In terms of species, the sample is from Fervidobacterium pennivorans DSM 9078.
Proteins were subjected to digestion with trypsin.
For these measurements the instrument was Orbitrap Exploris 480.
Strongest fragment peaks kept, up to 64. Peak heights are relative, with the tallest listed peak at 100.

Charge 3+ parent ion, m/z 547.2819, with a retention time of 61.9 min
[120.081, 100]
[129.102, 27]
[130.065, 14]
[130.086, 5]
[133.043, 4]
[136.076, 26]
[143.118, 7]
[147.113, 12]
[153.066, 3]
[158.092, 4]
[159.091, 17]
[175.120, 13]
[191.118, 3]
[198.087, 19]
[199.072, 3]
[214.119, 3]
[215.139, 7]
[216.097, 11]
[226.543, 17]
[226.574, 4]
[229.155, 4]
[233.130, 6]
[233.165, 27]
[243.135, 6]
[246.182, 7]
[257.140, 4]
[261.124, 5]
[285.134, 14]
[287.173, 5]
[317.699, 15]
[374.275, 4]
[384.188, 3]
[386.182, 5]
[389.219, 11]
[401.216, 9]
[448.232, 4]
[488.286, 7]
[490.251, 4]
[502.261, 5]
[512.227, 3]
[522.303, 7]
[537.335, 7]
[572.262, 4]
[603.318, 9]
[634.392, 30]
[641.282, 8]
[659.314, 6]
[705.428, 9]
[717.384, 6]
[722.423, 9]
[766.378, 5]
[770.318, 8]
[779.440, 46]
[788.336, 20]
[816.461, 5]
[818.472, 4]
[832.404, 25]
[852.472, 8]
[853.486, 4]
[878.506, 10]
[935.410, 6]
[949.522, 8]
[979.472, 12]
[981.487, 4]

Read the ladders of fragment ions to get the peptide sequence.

Precursor record: m/z 547.2819 | charge 3+ | neutral mass 1638.824 Da.

The y series goes from the C-terminus, and its starting value is water plus a proton (19.018):
y1 147.113: +128.095 = K
y2 246.182: +99.069 = V
y3 374.275: +128.093 = K
y4 537.335: +163.060 = Y
y5 634.392: +97.057 = P
y6 705.428: +71.036 = A
MH+ minus the last y ion: 934.40 = an unread stretch

From the N-terminus, the b series, with one proton (1.007) as its origin:
b2 285.134: +284.127 = a gap, perhaps F + H
b3 386.182: +101.048 = T
b4 572.262: +186.080 = W
b6 788.336: +216.074 = a gap, perhaps D + T, or E + S
b7 935.410: +147.074 = F

These steps get as far as <284.127>TW<216.074>FAPYKVK, leaving the gaps open.

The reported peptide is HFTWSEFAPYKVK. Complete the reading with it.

- HF: calculated 284.127, observed 284.127
- SE: calculated 216.075, observed 216.074
Calculated mass 1638.819 Da; observed 1638.824 Da.

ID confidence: 99%
Peaks accounted for:
F immonium: 120.081
y1-H2O: 129.102
y1-NH3: 130.086
Y immonium: 136.076
y1: 147.113
W immonium: 159.091
y2-NH3: 229.155
int. PY-CO: 233.130
y2: 246.182
a2: 257.140
int. PY: 261.124
b2: 285.134
y5²⁺: 317.699
y3: 374.275
b3: 386.182
int. PYK: 389.219
int. PYKV: 488.286
y4: 537.335
b4: 572.262
y5: 634.392
b5-H2O: 641.282
y6: 705.428
b6-H2O: 770.318
b6: 788.336
b7: 935.410
Another precursor seems to contribute: GSAVGSLLAYR (2+, m/z 547.30): y1 175.120, b3 216.097, y4 522.303, y6 722.423, y7 779.440, y8 878.506